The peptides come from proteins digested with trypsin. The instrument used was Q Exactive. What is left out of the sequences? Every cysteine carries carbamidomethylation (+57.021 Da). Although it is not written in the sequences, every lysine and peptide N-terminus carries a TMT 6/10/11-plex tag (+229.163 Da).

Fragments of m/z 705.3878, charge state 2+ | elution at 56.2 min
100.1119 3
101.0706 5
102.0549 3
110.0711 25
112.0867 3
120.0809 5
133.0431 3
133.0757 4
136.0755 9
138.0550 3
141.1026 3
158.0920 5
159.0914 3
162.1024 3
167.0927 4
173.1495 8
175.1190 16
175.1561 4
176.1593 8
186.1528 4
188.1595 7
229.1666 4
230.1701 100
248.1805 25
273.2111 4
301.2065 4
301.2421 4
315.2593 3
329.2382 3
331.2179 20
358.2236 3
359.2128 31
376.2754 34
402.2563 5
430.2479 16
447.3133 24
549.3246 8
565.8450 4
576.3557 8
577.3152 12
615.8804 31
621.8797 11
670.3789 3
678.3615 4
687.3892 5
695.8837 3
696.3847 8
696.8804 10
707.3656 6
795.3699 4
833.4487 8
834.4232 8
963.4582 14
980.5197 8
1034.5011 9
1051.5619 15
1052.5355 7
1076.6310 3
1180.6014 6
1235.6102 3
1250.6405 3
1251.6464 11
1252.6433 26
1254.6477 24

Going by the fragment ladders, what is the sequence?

The 2+ precursor at m/z 705.3878 corresponds to a neutral mass of 1408.761 Da.

y fragments, read from the C-terminus, starting with one water and one proton (19.018):
y1 376.2754: +357.2576 = K(+229.16)
y2 447.3133: +71.0379 = A
y3 576.3557: +129.0424 = E
y5 833.4487: +257.0930 = a gap consistent with C(+57.02) + P, or E + Q
y6 980.5197: +147.0710 = F
y7 1051.5619: +71.0422 = A
From the last y ion up to MH+: 358.21 = E with the terminal +229.16

The b series is read from the N-terminus and starts from a proton (1.007):
b1 359.2128: +358.2055 = E with the terminal +229.16
b2 430.2479: +71.0351 = A
b3 577.3152: +147.0673 = F
b5 834.4232: +257.1080 = a gap consistent with A + W, or E + Q
b6 963.4582: +129.0350 = E
b7 1034.5011: +71.0429 = A
From the final b ion to the full peptide (MH+, water subtracted): 357.26 = K(+229.16)

Putting the steps together: EAF{257.1080}EAK. This is not a full sequence.

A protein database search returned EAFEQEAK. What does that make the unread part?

EQ weighs 257.101, for the gap of 257.1080.
Calculated mass 1408.760 Da; observed 1408.761 Da.

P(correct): 0.99
Marked peaks:
230.17,tag ion
376.28,y1
359.21,b1
447.31,y2
331.22,a1
430.25,b2
1051.56,y7
963.46,b6
577.32,b3
696.88,parent-NH3^2
1034.50,b7
980.52,y6
833.45,y5
696.38,parent-H2O^2
834.42,b5
549.32,a3
576.36,y3
120.08,immonium F
687.39,y4-NH3
101.07,immonium Q
402.26,a2
102.05,immonium E